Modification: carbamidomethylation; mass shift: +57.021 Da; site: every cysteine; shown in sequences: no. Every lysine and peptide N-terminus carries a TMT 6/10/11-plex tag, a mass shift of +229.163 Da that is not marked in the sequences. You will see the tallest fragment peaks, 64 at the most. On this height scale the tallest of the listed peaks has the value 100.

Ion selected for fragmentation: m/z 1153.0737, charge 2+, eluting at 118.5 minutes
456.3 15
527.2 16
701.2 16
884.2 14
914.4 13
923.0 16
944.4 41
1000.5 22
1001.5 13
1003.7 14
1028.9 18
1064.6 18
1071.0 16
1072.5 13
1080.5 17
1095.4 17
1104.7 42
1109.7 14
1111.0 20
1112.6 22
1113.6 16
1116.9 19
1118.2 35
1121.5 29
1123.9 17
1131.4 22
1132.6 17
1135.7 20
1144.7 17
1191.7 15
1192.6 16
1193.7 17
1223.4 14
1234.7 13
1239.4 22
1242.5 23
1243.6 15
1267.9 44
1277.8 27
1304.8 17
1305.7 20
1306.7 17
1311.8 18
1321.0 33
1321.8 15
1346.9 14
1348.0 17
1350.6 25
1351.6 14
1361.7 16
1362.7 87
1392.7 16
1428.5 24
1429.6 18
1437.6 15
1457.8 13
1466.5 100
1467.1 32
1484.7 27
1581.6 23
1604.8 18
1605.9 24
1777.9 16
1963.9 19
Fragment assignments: no ion series assigned
Best match: none found

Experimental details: The biological material was derived from Homo sapiens. The sample: material: formalin-fixed paraffin-embedded tumour tissue; clinical group: soft tissue sarcoma; mixed: 10 sarcoma patient samples plus pooled reference; fraction: high-pH fraction 05. enzyme=trypsin. The spectra come from Orbitrap Fusion Lumos, and fragmentation was by CID. Fragment m/z values are accurate only to about 0.5.